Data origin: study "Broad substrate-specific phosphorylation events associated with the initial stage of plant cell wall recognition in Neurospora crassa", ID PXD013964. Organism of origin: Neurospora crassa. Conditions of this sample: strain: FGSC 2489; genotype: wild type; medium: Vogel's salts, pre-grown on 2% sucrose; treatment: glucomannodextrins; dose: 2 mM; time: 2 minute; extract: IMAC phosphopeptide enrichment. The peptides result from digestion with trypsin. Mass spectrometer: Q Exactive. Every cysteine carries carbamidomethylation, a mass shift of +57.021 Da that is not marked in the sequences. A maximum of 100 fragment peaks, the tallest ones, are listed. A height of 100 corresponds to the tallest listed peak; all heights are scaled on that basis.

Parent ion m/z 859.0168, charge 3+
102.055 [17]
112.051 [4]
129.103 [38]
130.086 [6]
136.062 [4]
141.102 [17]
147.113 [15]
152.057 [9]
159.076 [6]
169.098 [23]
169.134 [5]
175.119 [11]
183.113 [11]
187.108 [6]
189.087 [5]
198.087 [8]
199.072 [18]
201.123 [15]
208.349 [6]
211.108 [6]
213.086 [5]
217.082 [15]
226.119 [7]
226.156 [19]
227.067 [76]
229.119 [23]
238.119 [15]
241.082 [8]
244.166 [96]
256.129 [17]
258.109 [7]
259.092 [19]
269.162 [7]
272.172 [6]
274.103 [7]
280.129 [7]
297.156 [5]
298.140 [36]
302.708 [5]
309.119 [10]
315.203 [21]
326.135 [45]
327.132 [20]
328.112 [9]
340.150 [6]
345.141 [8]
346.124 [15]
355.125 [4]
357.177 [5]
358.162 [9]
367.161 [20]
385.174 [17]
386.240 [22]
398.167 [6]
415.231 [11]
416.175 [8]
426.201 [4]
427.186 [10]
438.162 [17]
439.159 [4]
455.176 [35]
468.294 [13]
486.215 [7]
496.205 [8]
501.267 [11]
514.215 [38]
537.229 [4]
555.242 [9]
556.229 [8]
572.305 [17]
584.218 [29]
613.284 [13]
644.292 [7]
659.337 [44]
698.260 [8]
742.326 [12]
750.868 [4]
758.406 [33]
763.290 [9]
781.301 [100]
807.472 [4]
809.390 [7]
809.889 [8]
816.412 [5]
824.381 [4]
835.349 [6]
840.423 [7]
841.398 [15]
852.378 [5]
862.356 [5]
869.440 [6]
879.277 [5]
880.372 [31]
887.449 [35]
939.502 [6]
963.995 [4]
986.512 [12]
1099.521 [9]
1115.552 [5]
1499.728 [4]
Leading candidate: (ac)-S(ph)DVEENT(ph)VPASEEVEVSADAAPK
Conf.: 95%
Next best: (ac)-S(ph)DVEENTVPAS(ph)EEVEVSADAAPK 5%
The fragments leave the site open.
Modifications: acetylation on the N-terminus, phosphorylation on S1 and phosphorylation on T7
Elemental formula: C100H161N25O50P2
Monoisotopic mass: 2574.0299 Da
Matched intensity: 51%
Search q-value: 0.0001
Protein's organism: Neurospora crassa
Interpreted peaks (top candidate): 102.055 -> immonium E; 129.103 -> y1-H2O; 130.086 -> y1-NH3; 147.113 -> y1; 226.156 -> y2-H2O; 227.067 -> b2-H3PO4; 238.119 -> int. PAS-H2O; 244.166 -> y2; 256.129 -> int. PAS; 258.109 -> int. ADA; 274.103 -> int. SAD; 315.203 -> y3; 326.135 -> b3-H3PO4; 328.112 -> int. SEE-H2O; 340.150 -> int. VEE-H2O; 345.141 -> int. SADA; 346.124 -> int. SEE; 358.162 -> int. VEE; 385.174 -> int. PASE; 386.240 -> y4; 455.176 -> b4-H3PO4; 501.267 -> y5; 514.215 -> int. PASEE; 572.305 -> y6; 584.218 -> b5-H3PO4; 613.284 -> int. PASEEV; 659.337 -> y7; 698.260 -> b6-H3PO4; 758.406 -> y8; 869.440 -> y9-H2O; 879.277 -> b7-H3PO4; 887.449 -> y9; 986.512 -> y10; 1115.552 -> y11; 1499.728 -> y15